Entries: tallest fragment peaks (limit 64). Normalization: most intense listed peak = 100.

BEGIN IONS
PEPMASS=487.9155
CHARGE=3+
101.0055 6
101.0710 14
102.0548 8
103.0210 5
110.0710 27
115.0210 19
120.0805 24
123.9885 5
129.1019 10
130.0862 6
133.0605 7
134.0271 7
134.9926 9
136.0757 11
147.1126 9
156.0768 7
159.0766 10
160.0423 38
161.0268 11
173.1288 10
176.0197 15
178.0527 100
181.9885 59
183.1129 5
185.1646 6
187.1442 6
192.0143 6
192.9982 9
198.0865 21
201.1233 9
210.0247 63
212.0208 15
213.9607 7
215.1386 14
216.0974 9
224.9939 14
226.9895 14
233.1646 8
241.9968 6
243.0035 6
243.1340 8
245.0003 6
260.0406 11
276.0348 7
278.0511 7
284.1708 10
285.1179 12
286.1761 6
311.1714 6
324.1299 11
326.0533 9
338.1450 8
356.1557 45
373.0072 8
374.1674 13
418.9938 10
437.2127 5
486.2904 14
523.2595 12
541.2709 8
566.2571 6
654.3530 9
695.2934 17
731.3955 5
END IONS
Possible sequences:
1. ADHLEELLEQHK (90%)
Formula: C63H100N18O22 | Theoretical neutral mass: 1460.7260 Da | Share of listed intensity explained: 18% | Backbone bonds with an ion: 8 of 11 | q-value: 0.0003 | Protein match: Centrosomal protein of 131 kDa (Cep131, Q62036)
Fragment assignments:
* 147.11 = y_1 +K
* 284.17 = y_2 +H
* 541.27 = y_4 +EQ
* 654.35 = y_5 +L
* 324.13 = b_3 +ADH
* 437.21 = b_4 +L
* 566.26 = b_5 +E
* 695.29 = b_6 +E
* 129.10 = y_1-H2O
* 130.09 = y_1-NH3
* 523.26 = y_4-H2O
* 159.08 = a_2
* 101.07 = immonium Q
* 102.05 = immonium E
* 110.07 = immonium H

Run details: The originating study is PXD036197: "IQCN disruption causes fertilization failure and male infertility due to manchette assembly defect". The sample was taken from Mus musculus. Experimental condition: strain: C57BL/6J; material: testis; time: 8 weeks of age; extract: calmodulin immunoprecipitation eluate. Cleaved with trypsin. Which instrument? Q Exactive HF. The software merged each recognised isotope cluster into one peak at charge 1.